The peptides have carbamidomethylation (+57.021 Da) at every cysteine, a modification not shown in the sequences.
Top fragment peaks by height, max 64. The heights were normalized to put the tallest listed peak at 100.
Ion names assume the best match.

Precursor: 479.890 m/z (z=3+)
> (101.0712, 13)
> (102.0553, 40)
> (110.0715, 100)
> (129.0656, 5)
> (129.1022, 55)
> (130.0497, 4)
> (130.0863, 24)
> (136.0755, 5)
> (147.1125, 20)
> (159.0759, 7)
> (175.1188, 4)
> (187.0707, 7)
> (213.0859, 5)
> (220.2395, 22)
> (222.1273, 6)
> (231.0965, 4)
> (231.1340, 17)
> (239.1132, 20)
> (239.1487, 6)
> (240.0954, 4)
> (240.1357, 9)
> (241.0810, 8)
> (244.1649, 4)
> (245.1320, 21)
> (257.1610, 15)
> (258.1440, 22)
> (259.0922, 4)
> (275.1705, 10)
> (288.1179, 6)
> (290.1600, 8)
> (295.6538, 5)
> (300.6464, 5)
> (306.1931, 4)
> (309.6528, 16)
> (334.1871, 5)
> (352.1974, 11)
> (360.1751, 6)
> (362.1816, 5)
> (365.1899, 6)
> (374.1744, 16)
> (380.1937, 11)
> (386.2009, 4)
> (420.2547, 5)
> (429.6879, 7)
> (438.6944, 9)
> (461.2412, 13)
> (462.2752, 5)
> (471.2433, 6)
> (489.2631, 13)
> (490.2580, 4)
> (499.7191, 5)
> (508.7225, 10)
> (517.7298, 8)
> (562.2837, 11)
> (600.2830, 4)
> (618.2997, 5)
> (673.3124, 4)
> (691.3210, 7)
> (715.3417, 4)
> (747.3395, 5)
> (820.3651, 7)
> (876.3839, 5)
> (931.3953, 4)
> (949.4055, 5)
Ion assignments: 147.1125 is y1; 275.1705 is y2; 562.2837 is y5; 691.3210 is y6; 820.3651 is y7; 949.4055 is y8; 600.2830 is y10 2+; 239.1132 is b2; 352.1974 is b3; 245.1320 is b4 2+; 618.2997 is b5; 309.6528 is b5 2+; 747.3395 is b6; 374.1744 is b6 2+; 876.3839 is b7; 438.6944 is b7 2+; 517.7298 is b9 2+; 129.1022 is y1-H2O; 130.0863 is y1-NH3; 257.1610 is y2-H2O; 258.1440 is y2-NH3; 386.2009 is y3-H2O; 673.3124 is y6-H2O; 931.3953 is y8-H2O; 334.1871 is b3-H2O; 471.2433 is b4-H2O; 300.6464 is b5-H2O 2+; 429.6879 is b7-H2O 2+; 508.7225 is b9-H2O 2+; 159.0759 is int(TG); 187.0707 is int(GE); 213.0859 is int(ET-H2O); 231.0965 is int(ET); 241.0810 is int(EE-H2O); 259.0922 is int(EE); 288.1179 is int(ETG); 362.1816 is int(LHE-H2O); 380.1937 is int(LHE); 101.0712 is Q immonium; 102.0553 is E immonium; 110.0715 is H immonium
Call: HTLHEEETGEQK
Assignment confidence: 0.99
PTMs: none
Share of listed intensity explained: 77%
Bonds covered: 9 of 11
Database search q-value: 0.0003
From protein: MA3 domain-containing protein, putative (PF3D7_1457300, Q8IKQ7)
Taxon: Plasmodium falciparum
Order taken from the database: H1-T2, T8-G9

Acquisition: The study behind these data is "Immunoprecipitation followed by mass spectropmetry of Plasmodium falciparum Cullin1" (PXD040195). The biological source of the sample is Plasmodium falciparum 3D7. Sample details: material: parasite lysate (asexual erythrocytic stages); genotype: GFP-expressing control; treatment: GFP-Trap immunoprecipitation; time: asynchronous culture; medium: RPMI 1640-albumax with human erythrocytes; extract: GFP-Trap eluate, in-gel tryptic digest. Protease: trypsin. MS instrument: Q Exactive HF | fragmentation: HCD.